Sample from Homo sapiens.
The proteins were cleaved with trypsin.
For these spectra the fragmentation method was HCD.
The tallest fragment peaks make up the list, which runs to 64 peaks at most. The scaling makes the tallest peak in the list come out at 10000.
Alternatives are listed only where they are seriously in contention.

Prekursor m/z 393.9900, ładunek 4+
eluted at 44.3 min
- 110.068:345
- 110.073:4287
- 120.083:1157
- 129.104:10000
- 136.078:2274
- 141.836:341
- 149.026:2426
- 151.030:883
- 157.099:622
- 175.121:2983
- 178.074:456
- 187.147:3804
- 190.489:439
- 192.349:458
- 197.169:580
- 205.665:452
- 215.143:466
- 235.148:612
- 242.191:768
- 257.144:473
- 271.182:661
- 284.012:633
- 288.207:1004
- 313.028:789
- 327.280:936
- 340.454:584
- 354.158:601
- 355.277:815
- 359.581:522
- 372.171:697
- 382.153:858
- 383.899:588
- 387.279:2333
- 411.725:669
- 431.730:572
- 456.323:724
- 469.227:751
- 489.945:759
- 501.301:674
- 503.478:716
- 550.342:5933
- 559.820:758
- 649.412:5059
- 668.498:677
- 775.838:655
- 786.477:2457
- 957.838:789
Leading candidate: TLKIPSFHVYVLR
Reliability: almost certain
Alternatives: -
Modified residues: none
Elemental formula: C76H121N19O17
Monoisotopic mass: 1571.9188 Da
Precursor mass error: +7.7 ppm
Share of listed intensity explained: 56%
Bond coverage: 8 of 12
From protein: DDB1- and CUL4-associated factor 4-like protein 1 (DCAF4L1, Q3SXM0)
Taxon: Homo sapiens
Interpreted peaks:
imm(H) 110.073
imm(F) 120.083
imm(Y) 136.078
y1 175.121
a2 187.147
b2 215.143
internal-LK 242.191
y2-NH3 271.182
y2 288.207
internal-SFH-H2O 354.158
internal-LKI 355.277
internal-SFH 372.171
y3 387.279
b4 456.323
internal-PSFH 469.227
y4 550.342
y5 649.412
y6 786.477